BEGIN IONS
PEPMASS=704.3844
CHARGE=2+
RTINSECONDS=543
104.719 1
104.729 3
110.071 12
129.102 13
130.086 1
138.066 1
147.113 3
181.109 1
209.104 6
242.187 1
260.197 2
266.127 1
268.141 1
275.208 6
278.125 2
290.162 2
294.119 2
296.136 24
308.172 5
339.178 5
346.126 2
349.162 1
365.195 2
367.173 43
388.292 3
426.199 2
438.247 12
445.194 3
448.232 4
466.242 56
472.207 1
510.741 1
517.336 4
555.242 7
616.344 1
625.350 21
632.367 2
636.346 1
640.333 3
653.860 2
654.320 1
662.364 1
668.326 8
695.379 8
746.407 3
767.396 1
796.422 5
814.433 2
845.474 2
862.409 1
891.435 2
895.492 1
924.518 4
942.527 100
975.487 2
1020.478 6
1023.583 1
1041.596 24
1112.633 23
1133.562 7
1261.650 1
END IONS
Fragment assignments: y1 at 147.113; y2 at 275.208; y3 at 388.292; y4 at 517.336; y5 at 632.367; y6 at 746.407; y7 at 845.474; y8 at 942.527; y9 at 1041.596; y10 at 1112.633; y11^2+ at 625.350; y12^2+ at 653.860; b3 at 296.136; b4 at 367.173; b5 at 466.242; b7 at 662.364; b9 at 891.435; b10 at 1020.478; b10^2+ at 510.741; b11 at 1133.562; b12 at 1261.650; y1-H2O at 129.102; y1-NH3 at 130.086; y6-NH3^2+ at 365.195; y8-H2O at 924.518; y9-H2O at 1023.583; y11-H2O^2+ at 616.344; b3-H2O at 278.125; b4-H2O at 349.162; b5-H2O at 448.232; a3 at 268.141; a4 at 339.178; a5 at 438.247; p-H2O^2+ at 695.379; int(HA-CO) at 181.109; int(HA) at 209.104; int(IK) at 242.187; int(GHA) at 266.127; int(HAV) at 308.172; int(PVND) at 426.199; int(NDEI) at 472.207; int(PVNDE) at 555.242; int(PVNDEI) at 668.326; imm. H at 110.071
Match: TGHAVPVNDEIKK (prob. 0.99)
Modifications: none; Monoisotopic mass: 1406.7518 Da; Precursor error: +1.8 ppm; Organism: Methanococcus maripaludis

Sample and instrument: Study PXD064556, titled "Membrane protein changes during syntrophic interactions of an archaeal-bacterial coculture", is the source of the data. Organisms in this study: Nitratidesulfovibrio vulgaris str. Hildenborough and Methanococcus maripaludis S2. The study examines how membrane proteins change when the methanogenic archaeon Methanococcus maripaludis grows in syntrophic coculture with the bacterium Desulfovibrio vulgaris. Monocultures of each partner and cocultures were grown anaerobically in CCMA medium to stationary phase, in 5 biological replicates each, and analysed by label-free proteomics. Sample conditions: treatment: monoculture; material: whole cells; medium: CCMA medium, anaerobic, 37 °C; time: stationary phase. The digest was prepared with trypsin. Data were collected with HCD fragmentation on Orbitrap Exploris 480.